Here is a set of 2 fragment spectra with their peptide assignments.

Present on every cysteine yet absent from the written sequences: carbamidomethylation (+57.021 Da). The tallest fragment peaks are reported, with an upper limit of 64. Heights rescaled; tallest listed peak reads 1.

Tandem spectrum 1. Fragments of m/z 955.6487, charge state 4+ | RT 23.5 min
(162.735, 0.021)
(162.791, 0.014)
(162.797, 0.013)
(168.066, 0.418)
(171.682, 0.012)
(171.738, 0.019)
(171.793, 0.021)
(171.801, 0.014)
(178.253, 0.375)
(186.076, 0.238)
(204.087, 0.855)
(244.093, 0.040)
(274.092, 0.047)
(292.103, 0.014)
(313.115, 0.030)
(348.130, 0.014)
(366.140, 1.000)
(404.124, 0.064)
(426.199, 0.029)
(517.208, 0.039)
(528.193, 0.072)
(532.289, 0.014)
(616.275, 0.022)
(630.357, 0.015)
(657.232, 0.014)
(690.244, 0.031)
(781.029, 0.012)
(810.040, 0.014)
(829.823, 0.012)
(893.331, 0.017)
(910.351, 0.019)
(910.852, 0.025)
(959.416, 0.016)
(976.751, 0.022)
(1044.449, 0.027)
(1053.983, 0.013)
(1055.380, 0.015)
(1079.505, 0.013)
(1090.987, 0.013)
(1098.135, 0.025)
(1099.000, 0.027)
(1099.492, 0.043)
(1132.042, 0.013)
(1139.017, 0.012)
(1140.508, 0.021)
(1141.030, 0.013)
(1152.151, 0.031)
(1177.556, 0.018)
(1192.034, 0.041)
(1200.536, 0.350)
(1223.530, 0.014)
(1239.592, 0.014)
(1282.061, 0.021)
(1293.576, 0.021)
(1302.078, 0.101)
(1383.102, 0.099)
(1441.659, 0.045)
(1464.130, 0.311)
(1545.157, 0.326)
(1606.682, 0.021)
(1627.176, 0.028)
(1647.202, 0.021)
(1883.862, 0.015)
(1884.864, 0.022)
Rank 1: DQCIVDDITYNVNDTFHK plus an N-glycan near 1623 Da; its composition is open
ID confidence: 90%
Fragment annotation:
y4: 532.289
b2: 244.093
b3: 404.124
b4: 517.208
b5: 616.275
b8: 959.416
b10: 1223.530
ox HexNAc-2H2O: 168.066
ox HexNAc-H2O: 186.076
ox HexNAc: 204.087
ox HexHexNAc: 366.140
ox Hex2HexNAc: 528.193
Y0++: 1099.000
Y1++: 1200.536
Y2++: 1302.078
Y3++: 1383.102
Y4++: 1464.130
Y5++: 1545.157
Y0++ isotope: 1099.492

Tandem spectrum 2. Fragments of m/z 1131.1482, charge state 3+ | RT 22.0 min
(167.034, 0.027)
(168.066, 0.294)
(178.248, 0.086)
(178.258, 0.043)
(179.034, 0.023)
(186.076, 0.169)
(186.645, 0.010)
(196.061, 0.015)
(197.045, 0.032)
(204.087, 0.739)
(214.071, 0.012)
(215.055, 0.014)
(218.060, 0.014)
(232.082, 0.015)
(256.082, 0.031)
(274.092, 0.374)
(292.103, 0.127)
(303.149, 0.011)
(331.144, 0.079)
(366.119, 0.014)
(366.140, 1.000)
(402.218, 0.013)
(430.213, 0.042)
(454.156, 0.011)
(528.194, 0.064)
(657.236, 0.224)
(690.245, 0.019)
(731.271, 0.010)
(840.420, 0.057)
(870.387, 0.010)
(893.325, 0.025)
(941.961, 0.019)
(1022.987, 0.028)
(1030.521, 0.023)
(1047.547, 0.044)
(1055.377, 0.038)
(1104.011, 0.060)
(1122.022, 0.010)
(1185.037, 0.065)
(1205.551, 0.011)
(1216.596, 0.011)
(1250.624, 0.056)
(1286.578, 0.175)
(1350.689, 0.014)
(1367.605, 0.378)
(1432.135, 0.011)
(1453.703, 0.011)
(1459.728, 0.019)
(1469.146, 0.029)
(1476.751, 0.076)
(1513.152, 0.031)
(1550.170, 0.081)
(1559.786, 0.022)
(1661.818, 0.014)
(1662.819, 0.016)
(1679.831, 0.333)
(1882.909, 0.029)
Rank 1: CGLVPVLAENYN[+1913.6770]K selected as M+1
ID confidence: 90%
Fragment annotation:
y9: 1047.547
b2: 218.060
b3: 331.144
b4: 430.213
b11: 1216.596
y9-NH3: 1030.521
a3: 303.149
a4: 402.218
ox HexNAc-2H2O: 168.066
ox HexNAc-H2O: 186.076
ox HexNAc: 204.087
ox NeuAc-H2O: 274.092
ox NeuAc: 292.103
ox HexHexNAc: 366.140
ox Hex2HexNAc: 528.194
ox HexHexNAcNeuAc: 657.236
Y1++: 840.420
Y2++: 941.961
Y3++: 1022.987
Y4++: 1104.011
Y5++: 1185.037
Y0: 1476.751
Y1: 1679.831
Y2: 1882.909

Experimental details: Sample species: Homo sapiens. The protease here was trypsin. MS/MS on Orbitrap Fusion Lumos, fragmentation by HCD.